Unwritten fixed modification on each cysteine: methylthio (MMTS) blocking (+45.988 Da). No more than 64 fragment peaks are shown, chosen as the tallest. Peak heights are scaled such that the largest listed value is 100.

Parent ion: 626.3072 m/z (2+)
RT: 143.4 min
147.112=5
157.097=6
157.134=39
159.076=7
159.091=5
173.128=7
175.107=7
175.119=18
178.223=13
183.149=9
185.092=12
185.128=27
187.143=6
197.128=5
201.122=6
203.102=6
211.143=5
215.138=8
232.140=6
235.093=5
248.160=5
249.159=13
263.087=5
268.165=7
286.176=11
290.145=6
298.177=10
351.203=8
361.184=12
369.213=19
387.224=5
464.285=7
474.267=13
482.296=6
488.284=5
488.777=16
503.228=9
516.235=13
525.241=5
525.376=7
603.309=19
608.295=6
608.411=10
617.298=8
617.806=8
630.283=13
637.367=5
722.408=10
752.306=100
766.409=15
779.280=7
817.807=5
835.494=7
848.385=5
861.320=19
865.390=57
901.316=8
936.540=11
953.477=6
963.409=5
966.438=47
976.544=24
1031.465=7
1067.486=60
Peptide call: ALTTLCELADR
Probability correct: 0.99
Other possibilities: none found
Mods: only the fixed ones
Molecular formula: C51H90N14O18S2
Theoretical neutral mass: 1250.5999 Da
Error: -0.0 ppm
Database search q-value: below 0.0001
Species: Mus musculus
Neutral mass: 1250.600 Da
Fragment matches: 157.134 = a2, 175.107 = int TT-CO, 175.119 = y1, 185.092 = int TT-H2O, 185.128 = b2, 187.143 = int LT-CO, 197.128 = int LT-H2O, 203.102 = int TT, 215.138 = int LT, 235.093 = int LC-CO, 263.087 = int LC, 268.165 = b3-H2O, 286.176 = b3, 290.145 = y2, 361.184 = y3, 369.213 = b4-H2O, 387.224 = b4, 474.267 = y4, 482.296 = b5-H2O, 525.241 = y9-H2O++, 603.309 = y5, 617.298 = precursor-H2O++, 752.306 = y6, 865.390 = y7, 966.438 = y8, 1067.486 = y9

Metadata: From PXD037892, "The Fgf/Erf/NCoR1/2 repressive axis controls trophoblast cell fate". Sample organism: Mus musculus. Conditions of this sample: strain: TSGFP trophoblast stem cell line; material: trophoblast stem cells; genotype: Tbl1x-3xFlag overexpression; treatment: PD0325901; dose: 3 µM; extract: anti-FLAG co-immunoprecipitation of nuclear extract, on-bead digest; method: Orbitrap Fusion Lumos. Proteolysis: trypsin. These are HCD spectra.